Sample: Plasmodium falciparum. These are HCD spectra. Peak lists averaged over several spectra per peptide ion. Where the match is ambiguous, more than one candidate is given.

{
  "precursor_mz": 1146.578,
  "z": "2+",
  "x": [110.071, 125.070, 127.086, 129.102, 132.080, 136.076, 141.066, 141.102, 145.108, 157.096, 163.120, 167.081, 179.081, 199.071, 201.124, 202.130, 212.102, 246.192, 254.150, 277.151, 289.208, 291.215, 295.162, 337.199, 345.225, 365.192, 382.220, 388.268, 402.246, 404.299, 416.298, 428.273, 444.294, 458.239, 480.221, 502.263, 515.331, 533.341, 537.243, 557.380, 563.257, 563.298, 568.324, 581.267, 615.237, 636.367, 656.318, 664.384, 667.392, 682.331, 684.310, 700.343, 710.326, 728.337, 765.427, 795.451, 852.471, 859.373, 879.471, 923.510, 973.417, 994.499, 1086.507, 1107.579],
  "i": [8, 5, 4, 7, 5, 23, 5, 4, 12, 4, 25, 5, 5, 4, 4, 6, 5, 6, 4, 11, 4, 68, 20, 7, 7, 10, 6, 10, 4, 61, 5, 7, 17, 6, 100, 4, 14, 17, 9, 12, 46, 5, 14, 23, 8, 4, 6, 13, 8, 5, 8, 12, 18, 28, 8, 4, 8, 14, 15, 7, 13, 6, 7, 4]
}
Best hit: [iTRAQ4plex]-GYDTFMNLVLDNTMEIK[iTRAQ4plex]
Assignment confidence: very high
Formula: C96[13C]6H162N22[15N]2O31S2 | Bonds covered: 16 of 16
Peaks accounted for:
136.076: immonium Y
145.108: cleaved tag
202.130: b1
291.215: y1
337.199: a2
365.192: b2
404.299: y2
458.239: internal MNLV
480.221: b3
515.331: y3-H2O
533.341: y3
563.257: b4-H2O
581.267: b4
664.384: y4
700.343: a5
710.326: b5-H2O
728.337: b5
765.427: y5
859.373: b6
879.471: y6
973.417: b7
994.499: y7
1086.507: b8
1107.579: y8